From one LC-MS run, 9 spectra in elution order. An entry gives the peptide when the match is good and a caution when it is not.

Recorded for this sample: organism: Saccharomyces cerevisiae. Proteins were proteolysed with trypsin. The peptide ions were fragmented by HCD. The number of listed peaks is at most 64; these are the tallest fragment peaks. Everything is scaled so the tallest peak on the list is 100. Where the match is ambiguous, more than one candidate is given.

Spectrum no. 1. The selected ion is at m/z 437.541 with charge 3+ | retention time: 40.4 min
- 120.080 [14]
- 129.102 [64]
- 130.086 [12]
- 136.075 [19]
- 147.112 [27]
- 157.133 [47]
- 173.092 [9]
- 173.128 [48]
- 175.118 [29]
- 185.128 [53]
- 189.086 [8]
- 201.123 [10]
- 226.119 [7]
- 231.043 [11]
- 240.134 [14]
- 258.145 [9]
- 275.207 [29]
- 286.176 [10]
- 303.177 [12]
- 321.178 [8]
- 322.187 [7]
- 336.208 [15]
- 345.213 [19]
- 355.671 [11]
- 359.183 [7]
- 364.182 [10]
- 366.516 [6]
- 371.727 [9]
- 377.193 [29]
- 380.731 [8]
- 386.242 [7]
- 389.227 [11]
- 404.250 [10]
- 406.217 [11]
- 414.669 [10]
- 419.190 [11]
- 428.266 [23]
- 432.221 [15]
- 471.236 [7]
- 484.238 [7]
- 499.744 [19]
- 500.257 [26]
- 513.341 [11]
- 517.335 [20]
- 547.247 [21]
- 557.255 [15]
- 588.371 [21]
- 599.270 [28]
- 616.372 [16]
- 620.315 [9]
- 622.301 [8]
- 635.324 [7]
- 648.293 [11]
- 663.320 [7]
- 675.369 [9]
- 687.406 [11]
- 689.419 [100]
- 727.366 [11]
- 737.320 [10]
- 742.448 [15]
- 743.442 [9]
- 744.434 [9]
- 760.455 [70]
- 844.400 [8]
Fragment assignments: 175.118: y1, 303.177: y3, 432.221: y4, 547.247: y5, 648.293: y6, 500.257: b4, 663.320: b5, 635.324: a5, 136.075: imm Y
Candidates, best first:
* RNTQYTDEAGR, probability 90%

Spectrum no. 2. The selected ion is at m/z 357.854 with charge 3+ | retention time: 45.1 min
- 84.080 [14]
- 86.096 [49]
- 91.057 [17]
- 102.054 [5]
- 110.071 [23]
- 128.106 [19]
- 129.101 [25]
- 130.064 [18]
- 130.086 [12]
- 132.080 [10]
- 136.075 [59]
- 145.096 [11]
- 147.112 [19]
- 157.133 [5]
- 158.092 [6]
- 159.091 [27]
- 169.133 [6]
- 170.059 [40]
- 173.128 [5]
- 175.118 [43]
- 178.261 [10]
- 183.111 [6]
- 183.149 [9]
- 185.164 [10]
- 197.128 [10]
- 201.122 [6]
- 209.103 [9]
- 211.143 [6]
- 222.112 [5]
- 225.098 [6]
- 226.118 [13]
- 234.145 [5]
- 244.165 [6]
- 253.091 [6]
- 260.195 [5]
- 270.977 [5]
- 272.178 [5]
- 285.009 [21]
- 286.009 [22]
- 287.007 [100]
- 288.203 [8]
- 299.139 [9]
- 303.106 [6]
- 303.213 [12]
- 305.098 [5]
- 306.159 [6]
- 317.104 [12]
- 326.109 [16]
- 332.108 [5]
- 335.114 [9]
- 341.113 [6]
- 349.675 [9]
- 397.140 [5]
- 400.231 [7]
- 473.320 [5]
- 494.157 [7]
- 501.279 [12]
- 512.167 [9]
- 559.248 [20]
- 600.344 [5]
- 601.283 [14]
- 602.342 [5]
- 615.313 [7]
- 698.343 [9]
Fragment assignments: 147.112: y1, 129.101: y1-H2O, 130.086: y1-NH3, 615.313: y5-NH3, 84.080: imm K-NH3, 86.096: imm L/I, 136.075: imm Y
Candidates, best first:
* LYYQDNKK, probability 60%

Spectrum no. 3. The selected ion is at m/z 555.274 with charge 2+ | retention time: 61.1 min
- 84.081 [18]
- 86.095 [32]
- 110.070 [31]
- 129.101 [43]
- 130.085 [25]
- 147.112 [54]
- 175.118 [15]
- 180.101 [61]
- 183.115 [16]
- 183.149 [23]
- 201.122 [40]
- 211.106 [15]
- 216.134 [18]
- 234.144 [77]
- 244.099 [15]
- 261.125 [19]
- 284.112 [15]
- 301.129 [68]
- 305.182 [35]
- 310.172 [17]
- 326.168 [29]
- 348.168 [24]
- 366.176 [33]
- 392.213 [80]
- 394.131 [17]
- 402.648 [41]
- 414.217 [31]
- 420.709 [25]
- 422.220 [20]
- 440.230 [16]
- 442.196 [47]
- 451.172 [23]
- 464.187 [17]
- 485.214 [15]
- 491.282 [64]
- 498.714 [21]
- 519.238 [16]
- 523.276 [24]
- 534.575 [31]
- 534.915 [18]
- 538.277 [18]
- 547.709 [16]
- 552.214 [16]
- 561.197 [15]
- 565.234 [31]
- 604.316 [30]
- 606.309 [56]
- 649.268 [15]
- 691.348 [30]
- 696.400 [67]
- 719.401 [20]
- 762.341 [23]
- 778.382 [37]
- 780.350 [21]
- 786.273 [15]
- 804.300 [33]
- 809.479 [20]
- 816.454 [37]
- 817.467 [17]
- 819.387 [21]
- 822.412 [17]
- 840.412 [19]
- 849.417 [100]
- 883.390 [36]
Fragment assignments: 175.118: y1, 604.316: y5, 691.348: y6, 778.382: y7, 849.417: y8, 261.125: b2, 523.276: precursor-CH4SO++, 86.095: imm L/I
Candidates, best first:
* LM(+15.99)ASSPQFGR, probability 90%

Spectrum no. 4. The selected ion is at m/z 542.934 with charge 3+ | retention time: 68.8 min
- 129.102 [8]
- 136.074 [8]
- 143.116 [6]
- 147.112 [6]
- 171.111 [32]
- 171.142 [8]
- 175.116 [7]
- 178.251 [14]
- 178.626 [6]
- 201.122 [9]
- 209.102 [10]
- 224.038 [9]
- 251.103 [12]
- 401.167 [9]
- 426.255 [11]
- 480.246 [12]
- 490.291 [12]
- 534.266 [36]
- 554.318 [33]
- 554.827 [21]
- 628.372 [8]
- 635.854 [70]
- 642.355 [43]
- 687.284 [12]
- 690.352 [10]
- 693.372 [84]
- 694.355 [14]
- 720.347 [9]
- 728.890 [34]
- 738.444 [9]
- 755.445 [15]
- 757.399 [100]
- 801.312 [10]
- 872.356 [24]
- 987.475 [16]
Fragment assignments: 147.112: y1, 642.355: y6, 755.445: y7, 209.102: b2, 687.284: b6, 801.312: b7, 401.167: b7++, 872.356: b8, 129.102: y1-H2O, 136.074: imm Y
Candidates, best first:
* AHYDAENAISALHSK, probability 90%

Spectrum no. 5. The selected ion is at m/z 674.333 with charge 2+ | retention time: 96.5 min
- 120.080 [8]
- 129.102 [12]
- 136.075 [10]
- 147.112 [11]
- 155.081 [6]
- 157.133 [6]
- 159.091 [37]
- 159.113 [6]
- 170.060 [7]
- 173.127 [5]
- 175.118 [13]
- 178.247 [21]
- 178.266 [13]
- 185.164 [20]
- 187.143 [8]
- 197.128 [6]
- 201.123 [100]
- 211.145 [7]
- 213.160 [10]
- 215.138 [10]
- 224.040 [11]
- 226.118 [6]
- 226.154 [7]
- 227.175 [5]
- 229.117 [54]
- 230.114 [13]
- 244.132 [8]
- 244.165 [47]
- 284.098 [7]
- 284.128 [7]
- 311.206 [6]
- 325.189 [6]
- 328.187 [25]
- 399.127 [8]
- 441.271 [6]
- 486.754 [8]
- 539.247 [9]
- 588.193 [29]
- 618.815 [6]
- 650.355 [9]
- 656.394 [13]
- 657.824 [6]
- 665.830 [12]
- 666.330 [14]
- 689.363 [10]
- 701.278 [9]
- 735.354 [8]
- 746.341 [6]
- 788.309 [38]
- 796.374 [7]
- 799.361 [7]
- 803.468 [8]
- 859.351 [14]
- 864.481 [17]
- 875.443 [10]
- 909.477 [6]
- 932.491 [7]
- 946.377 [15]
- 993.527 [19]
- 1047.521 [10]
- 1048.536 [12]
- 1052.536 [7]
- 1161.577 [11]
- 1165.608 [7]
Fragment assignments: 147.112: y1, 244.165: y2, 656.394: y6, 803.468: y7, 932.491: y8, 1047.521: y9, 1161.577: y10, 129.102: y1-H2O, 226.154: y2-H2O, 284.098: b2-NH3, 399.127: b3-NH3, 120.080: imm F, 159.091: imm W
Candidates, best first:
* WNDEFGLEIPK, probability 99%

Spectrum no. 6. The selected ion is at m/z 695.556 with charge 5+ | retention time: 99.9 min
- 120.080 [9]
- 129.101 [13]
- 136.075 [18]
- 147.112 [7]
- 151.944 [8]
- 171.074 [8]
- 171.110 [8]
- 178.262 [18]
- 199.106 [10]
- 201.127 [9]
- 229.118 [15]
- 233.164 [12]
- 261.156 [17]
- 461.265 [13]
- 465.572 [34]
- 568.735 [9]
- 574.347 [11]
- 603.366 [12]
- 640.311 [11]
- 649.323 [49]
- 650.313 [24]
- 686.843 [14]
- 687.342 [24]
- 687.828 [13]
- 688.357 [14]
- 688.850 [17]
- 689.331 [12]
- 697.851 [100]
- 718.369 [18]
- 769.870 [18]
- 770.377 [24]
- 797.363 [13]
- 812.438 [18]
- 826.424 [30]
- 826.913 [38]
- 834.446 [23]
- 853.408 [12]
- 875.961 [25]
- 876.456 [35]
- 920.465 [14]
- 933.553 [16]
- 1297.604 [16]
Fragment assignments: 147.112: y1, 461.265: y4, 574.347: y5, 649.323: y12++, 697.851: y13++, 465.572: y13+++, 261.156: b2, 718.369: b6, 688.357: b11++, 769.870: b12++, 826.424: b13++, 875.961: b14++, 129.101: y1-H2O, 640.311: y12-H2O++, 688.850: y13-H2O++, 689.331: y13-NH3++, 797.363: y15-NH3++, 853.408: y16-H2O++, 233.164: a2, 199.106: int(TP), 229.118: int(LD), 120.080: imm F, 136.075: imm Y, 770.377: b12++ isotope, 876.456: b14++ isotope
Candidates, best first:
* FLKDVDWDKLDYLVIDTPPGTSDEHISINK, probability 90%

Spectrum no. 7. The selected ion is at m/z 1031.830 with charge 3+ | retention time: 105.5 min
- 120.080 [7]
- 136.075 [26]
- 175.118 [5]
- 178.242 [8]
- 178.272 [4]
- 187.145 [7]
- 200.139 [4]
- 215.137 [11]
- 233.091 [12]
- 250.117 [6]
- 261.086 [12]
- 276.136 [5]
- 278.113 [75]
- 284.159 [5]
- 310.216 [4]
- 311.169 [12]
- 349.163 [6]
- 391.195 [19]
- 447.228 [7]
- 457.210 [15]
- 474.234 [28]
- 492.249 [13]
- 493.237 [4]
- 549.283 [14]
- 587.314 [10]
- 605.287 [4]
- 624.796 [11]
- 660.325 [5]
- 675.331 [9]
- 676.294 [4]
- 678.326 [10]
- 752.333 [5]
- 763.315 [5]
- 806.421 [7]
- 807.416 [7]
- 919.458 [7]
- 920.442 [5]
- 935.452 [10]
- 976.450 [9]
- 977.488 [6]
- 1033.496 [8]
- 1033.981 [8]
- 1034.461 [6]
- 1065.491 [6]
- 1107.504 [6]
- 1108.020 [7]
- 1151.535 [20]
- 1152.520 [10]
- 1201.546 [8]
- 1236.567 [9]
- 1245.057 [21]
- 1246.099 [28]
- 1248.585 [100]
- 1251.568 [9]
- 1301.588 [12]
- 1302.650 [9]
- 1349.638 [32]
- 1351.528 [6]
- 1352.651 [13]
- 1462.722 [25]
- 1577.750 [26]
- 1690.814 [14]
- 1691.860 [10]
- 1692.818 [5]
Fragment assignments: 175.118: y1, 349.163: y2, 549.283: y4, 678.326: y5, 806.421: y6, 935.452: y7, 1151.535: y9, 1248.585: y10, 624.796: y10++, 1349.638: y11, 675.331: y11++, 1462.722: y12, 1577.750: y13, 1690.814: y14, 919.458: y15++, 1033.981: y17++, 1107.504: y18++, 1201.546: y20++, 1245.057: y21++, 278.113: b2, 391.195: b3, 492.249: b4, 660.325: y5-H2O, 1236.567: y21-NH3++, 261.086: b2-NH3, 474.234: b4-H2O, 587.314: b5-H2O, 250.117: a2, 187.145: int(LT-CO), 215.137: int(LT), 120.080: imm F, 136.075: imm Y
Candidates, best first:
* YNLTISTSFDNFLDLTPSEEKESLC[+71.0371]R, probability 90%

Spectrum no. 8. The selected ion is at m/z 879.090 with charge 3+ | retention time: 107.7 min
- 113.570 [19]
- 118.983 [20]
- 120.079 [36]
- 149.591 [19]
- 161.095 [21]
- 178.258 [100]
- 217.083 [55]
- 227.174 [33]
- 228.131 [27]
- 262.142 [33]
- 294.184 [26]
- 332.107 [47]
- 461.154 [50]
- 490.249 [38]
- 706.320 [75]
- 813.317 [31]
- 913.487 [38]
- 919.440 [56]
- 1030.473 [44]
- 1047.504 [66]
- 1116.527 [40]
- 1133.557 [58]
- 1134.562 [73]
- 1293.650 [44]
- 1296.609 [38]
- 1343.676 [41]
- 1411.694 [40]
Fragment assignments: 262.142: y2, 490.249: y4, 706.320: y6, 919.440: y8, 1047.504: y9, 1293.650: y11, 227.174: b2, 1030.473: y9-NH3, 120.079: imm F
Candidates, best first:
* IIQDYFGYDVQFVQNVTDIDDK, probability 90%

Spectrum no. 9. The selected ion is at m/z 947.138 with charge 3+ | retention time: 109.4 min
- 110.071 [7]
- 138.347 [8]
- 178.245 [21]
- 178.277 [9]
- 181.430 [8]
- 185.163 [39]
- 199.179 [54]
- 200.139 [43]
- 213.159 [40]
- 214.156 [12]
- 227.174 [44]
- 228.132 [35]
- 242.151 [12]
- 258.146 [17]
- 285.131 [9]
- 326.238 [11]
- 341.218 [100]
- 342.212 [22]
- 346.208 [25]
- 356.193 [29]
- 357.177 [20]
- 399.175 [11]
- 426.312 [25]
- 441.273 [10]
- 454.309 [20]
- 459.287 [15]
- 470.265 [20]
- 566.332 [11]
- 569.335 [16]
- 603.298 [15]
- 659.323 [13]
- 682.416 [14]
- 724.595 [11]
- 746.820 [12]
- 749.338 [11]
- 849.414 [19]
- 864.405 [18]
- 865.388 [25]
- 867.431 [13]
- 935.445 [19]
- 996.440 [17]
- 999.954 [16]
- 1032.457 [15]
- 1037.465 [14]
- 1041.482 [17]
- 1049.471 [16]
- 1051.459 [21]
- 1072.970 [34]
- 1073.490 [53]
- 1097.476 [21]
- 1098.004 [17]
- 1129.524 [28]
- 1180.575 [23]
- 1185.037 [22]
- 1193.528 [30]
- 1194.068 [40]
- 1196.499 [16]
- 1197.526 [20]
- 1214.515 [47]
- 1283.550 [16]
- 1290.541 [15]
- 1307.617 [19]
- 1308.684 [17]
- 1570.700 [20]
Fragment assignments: 346.208: y3, 459.287: y4, 849.414: y7, 1283.550: y11, 1072.970: y18++, 1129.524: y19++, 227.174: b2, 341.218: b3, 454.309: b4, 258.146: y2-NH3, 1032.457: y9-NH3, 1185.037: y20-NH3++, 199.179: a2, 356.193: int(NIQ), 110.071: imm H
Candidates, best first:
* LLNIQIFETIYHASM[+15.9949]EASC[+71.0371]ELAQK, probability 90%